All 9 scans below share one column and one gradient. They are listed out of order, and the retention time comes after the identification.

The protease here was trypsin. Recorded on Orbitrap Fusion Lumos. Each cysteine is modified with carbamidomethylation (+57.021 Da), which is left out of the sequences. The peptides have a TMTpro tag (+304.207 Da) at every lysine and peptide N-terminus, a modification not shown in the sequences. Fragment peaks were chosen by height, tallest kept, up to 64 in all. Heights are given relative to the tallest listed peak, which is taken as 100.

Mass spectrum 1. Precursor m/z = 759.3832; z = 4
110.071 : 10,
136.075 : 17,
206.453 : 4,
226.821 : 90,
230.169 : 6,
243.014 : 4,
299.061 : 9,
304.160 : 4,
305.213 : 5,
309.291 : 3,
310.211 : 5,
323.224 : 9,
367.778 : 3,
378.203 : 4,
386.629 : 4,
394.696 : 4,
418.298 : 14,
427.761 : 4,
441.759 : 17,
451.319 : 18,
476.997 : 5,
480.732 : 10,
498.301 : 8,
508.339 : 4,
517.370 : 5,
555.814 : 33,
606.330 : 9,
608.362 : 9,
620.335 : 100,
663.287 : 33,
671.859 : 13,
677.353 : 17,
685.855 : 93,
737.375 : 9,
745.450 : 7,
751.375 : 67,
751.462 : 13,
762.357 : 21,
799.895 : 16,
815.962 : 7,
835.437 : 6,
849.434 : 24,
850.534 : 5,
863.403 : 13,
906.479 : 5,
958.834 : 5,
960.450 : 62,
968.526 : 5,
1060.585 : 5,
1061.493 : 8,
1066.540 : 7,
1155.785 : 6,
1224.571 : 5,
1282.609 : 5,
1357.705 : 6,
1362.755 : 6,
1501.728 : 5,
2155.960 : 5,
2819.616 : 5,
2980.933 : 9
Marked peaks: 304.16 y2, 663.29 y6, 762.36 y7, 863.40 y8, 960.45 y9, 480.73 y9²⁺, 1061.49 y10, 1224.57 y11, 418.30 b1, 517.37 b2, 745.45 b4, 441.76 b5²⁺, 498.30 b6²⁺, 555.81 b7²⁺, 620.34 b8²⁺, 685.86 b9²⁺, 1501.73 b10, 751.38 b10²⁺, 799.90 b11²⁺, 849.43 b12²⁺, 310.21 int. PVI, 378.20 int. IYT, 110.07 H immonium, 136.08 Y immonium, 305.21 cleaved tag
Hits: {"LVNNHLDEMMPVIYTPTVGAACER": 0.99}
Elution time: 82.7 minutes

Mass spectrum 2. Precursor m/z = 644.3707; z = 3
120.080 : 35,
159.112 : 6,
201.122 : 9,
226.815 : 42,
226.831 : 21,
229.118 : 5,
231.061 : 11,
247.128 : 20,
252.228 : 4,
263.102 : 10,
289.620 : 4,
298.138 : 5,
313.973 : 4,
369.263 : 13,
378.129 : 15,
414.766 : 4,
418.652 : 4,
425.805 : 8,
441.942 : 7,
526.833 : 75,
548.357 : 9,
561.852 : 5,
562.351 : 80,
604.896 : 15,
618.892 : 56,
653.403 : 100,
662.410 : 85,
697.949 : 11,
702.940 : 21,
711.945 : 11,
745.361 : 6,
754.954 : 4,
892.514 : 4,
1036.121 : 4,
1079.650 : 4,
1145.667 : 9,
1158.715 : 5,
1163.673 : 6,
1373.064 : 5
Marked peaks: 247.13 y2, 369.26 b1²⁺, 425.81 b2²⁺, 526.83 b4²⁺, 562.35 b5²⁺, 618.89 b6²⁺, 662.41 b7²⁺, 711.95 b8²⁺, 229.12 y2-H2O, 653.40 b7-H2O²⁺, 702.94 b8-H2O²⁺, 201.12 int. LS, 231.06 int. DD, 263.10 int. FD, 378.13 int. FDD, 120.08 F immonium
Hits: {"KLSDALSVFDDL": 0.99}
Elution time: 91.2 minutes

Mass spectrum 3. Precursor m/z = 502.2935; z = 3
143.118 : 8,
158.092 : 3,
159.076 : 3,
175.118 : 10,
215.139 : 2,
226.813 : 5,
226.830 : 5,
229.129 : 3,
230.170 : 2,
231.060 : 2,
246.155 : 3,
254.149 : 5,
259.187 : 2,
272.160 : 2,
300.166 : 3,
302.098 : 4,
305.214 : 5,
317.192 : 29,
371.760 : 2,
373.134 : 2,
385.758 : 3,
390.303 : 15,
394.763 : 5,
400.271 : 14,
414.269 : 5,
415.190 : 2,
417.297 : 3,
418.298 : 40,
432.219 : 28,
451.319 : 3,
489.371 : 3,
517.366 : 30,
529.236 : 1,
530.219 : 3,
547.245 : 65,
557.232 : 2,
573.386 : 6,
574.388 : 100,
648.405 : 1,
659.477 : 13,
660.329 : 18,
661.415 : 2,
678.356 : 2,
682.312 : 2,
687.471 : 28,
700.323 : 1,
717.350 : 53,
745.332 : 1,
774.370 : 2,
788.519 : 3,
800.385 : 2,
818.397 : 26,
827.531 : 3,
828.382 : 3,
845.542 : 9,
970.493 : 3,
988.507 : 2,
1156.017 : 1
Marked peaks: 175.12 y1, 246.16 y2, 317.19 y3, 432.22 y4, 547.25 y5, 660.33 y6, 717.35 y7, 818.40 y8, 988.51 y10, 418.30 b1, 517.37 b2, 574.39 b3, 687.47 b4, 788.52 b5, 845.54 b6, 158.09 y1-NH3, 229.13 y2-NH3, 300.17 y3-NH3, 415.19 y4-NH3, 529.24 y5-H2O, 530.22 y5-NH3, 700.32 y7-NH3, 800.39 y8-H2O, 970.49 y10-H2O, 827.53 b6-H2O, 390.30 a1, 489.37 a2, 659.48 a4, 159.08 int. TG, 215.14 int. LT, 231.06 int. DD, 254.15 int. GLT-H2O, 272.16 int. GLT, 302.10 int. DDA, 373.13 int. DDAA, 305.21 cleaved tag
Hits: {"LVGLTGIDDAAR": 0.99}
Elution time: 72.7 minutes

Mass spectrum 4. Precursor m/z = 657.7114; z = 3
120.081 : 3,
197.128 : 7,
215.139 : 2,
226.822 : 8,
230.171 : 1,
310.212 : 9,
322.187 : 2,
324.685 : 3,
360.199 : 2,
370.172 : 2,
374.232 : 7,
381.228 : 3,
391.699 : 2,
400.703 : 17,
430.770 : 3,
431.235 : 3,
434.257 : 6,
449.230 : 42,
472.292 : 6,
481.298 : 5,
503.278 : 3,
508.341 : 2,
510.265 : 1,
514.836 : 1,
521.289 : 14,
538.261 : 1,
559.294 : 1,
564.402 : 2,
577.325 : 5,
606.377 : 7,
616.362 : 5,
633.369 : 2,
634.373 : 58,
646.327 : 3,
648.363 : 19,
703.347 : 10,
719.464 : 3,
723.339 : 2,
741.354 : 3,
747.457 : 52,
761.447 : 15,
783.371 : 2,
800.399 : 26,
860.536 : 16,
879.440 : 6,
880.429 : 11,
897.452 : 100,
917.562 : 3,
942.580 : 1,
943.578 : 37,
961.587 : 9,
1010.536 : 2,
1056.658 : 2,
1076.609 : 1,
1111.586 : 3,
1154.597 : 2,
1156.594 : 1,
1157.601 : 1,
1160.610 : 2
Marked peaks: 360.20 y3, 431.24 y4, 559.29 y5, 646.33 y6, 703.35 y7, 800.40 y8, 400.70 y8²⁺, 897.45 y9, 449.23 y9²⁺, 1010.54 y10, 1111.59 y11, 434.26 b1, 521.29 b2, 634.37 b3, 747.46 b4, 860.54 b5, 961.59 b6, 783.37 y8-NH3, 391.70 y8-H2O²⁺, 879.44 y9-H2O, 880.43 y9-NH3, 503.28 b2-H2O, 616.36 b3-H2O, 943.58 b6-H2O, 1056.66 b7-H2O, 606.38 a3, 719.46 a4, 197.13 int. LT-H2O, 215.14 int. LT, 370.17 int. PGSQ, 538.26 int. PPGSQA
Hits: {"ESILLTIPPGSQAGQR": 0.99}
Elution time: 73.3 minutes

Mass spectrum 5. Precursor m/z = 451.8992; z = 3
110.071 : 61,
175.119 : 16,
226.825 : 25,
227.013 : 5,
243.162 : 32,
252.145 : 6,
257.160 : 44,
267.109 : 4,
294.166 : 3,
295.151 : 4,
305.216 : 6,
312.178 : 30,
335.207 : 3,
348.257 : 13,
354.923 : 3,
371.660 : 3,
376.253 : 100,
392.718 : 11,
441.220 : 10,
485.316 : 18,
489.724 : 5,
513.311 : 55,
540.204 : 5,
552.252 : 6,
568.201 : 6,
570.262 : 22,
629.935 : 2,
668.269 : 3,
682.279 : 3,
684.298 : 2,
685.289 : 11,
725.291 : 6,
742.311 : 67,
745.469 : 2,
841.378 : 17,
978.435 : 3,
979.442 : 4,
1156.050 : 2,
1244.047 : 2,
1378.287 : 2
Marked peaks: 175.12 y1, 312.18 y2, 441.22 y3, 570.26 y4, 685.29 y5, 742.31 y6, 371.66 y6²⁺, 841.38 y7, 978.44 y8, 489.72 y8²⁺, 376.25 b1, 513.31 b2, 257.16 b2²⁺, 335.21 b4²⁺, 392.72 b5²⁺, 294.17 y2-H2O, 295.15 y2-NH3, 552.25 y4-H2O, 668.27 y5-NH3, 725.29 y6-NH3, 348.26 a1, 485.32 a2, 267.11 int. EH, 110.07 H immonium, 305.22 cleaved tag
Hits: {"AHVGDEEHR": 0.99}
Elution time: 19.7 minutes

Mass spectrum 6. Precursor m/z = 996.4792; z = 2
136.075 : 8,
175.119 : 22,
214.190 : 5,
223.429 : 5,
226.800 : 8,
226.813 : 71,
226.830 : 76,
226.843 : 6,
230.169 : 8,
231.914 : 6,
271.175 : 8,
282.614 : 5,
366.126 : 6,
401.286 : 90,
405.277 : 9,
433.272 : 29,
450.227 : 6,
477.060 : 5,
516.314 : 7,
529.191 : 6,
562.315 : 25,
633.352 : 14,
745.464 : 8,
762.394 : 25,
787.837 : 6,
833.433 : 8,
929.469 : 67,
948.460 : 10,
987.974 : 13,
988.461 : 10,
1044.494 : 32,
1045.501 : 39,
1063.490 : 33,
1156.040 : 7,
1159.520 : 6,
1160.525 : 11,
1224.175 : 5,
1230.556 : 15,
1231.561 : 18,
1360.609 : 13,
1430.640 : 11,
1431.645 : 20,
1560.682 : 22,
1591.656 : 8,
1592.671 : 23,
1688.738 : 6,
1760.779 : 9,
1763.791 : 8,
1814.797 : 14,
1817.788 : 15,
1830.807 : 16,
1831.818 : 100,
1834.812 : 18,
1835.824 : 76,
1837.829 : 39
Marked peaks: 175.12 y1, 401.29 y3, 516.31 y4, 929.47 y7, 1044.49 y8, 1159.52 y9, 1230.56 y10, 1430.64 y12, 433.27 b1, 562.32 b2, 633.35 b3, 762.39 b4, 833.43 b5, 948.46 b6, 1063.49 b7, 1591.66 b11, 271.18 y2-NH3, 405.28 a1, 987.97 precursor-NH3²⁺, 366.13 int. DYS, 529.19 int. DYSY, 136.08 Y immonium, 1045.50 y8 isotope, 1231.56 y10 isotope
Hits: {"QEAEADDYSYDLLR": 0.99}
Elution time: 66.3 minutes

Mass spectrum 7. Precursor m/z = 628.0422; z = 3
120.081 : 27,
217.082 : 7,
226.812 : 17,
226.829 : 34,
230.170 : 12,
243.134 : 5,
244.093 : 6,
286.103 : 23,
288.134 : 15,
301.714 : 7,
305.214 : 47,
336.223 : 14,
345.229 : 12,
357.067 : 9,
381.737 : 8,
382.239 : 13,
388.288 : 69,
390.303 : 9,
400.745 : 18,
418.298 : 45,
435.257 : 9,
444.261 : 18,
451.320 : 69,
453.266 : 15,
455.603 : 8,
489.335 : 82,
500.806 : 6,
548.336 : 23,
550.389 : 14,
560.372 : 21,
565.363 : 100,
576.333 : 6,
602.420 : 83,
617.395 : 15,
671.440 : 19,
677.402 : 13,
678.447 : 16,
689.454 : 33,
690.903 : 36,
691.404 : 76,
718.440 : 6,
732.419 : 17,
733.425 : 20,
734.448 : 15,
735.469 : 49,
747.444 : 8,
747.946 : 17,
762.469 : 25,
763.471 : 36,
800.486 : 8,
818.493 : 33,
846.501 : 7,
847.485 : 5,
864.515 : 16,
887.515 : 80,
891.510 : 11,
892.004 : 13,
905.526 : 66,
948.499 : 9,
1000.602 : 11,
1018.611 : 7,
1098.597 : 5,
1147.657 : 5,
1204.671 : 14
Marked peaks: 451.32 y1, 565.36 y2, 678.45 y3, 735.47 y4, 864.52 y5, 418.30 b1, 489.34 b2, 602.42 b3, 689.45 b4, 818.49 b5, 905.53 b6, 1018.61 b7, 1147.66 b8, 1204.67 b9, 548.34 y2-NH3, 718.44 y4-NH3, 846.50 y5-H2O, 847.49 y5-NH3, 671.44 b4-H2O, 800.49 b5-H2O, 887.52 b6-H2O, 1000.60 b7-H2O, 390.30 a1, 217.08 int. SE, 243.13 int. LE, 305.21 cleaved tag
Hits: {"LALSESLEGLNK": 0.99}
Elution time: 79.6 minutes

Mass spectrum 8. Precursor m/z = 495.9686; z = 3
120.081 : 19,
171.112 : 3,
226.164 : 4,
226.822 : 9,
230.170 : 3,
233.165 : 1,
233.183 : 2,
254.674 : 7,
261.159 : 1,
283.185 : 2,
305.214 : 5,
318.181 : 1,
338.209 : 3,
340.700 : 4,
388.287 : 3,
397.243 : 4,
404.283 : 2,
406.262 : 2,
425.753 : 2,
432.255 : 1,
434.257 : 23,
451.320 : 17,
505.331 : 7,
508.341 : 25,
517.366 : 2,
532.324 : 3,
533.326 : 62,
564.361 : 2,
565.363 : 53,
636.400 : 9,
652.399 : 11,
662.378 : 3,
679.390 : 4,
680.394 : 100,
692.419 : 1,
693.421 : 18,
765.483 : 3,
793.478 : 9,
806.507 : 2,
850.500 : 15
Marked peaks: 451.32 y1, 226.16 y1²⁺, 508.34 y2, 254.67 y2²⁺, 565.36 y3, 283.19 y3²⁺, 636.40 y4, 693.42 y5, 806.51 y6, 434.26 b1, 533.33 b2, 680.39 b3, 793.48 b4, 850.50 b5, 662.38 b3-H2O, 406.26 a1, 505.33 a2, 652.40 a3, 765.48 a4, 171.11 int. LG, 233.17 int. FL-CO, 261.16 int. FL, 318.18 int. FLG, 120.08 F immonium, 305.21 cleaved tag
Hits: {"EVFLGAGGK": 0.99}
Elution time: 65.0 minutes

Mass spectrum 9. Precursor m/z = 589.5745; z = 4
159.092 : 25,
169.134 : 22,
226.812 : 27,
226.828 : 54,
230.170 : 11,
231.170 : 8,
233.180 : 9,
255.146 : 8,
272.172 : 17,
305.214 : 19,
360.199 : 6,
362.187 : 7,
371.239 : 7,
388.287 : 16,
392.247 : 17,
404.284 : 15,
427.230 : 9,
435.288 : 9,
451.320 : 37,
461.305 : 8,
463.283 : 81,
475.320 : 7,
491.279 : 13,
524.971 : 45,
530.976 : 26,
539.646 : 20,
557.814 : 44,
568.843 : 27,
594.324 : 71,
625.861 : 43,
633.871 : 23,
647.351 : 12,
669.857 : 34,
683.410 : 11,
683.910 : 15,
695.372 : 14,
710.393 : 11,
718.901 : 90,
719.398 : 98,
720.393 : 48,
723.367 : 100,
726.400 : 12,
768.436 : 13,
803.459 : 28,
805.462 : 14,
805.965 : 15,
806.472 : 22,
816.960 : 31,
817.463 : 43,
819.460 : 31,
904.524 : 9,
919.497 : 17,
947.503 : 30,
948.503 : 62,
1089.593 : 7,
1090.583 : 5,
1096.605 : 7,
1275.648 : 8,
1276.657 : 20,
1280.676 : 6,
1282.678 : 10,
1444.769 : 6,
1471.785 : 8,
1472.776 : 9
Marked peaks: 272.17 y2, 371.24 y3, 647.35 y5, 568.84 y7²⁺, 625.86 y8²⁺, 718.90 y9²⁺, 768.44 y10²⁺, 816.96 y11²⁺, 392.25 b1, 463.28 b2, 594.32 b3, 723.37 b4, 255.15 y2-NH3, 710.39 y9-NH3²⁺, 435.29 a2, 695.37 a4, 159.09 W immonium, 305.21 cleaved tag, 719.40 y9²⁺ isotope, 817.46 y11²⁺ isotope
Hits: {"SAMEPVWNGKEFVPR": 0.99}
Elution time: 71.4 minutes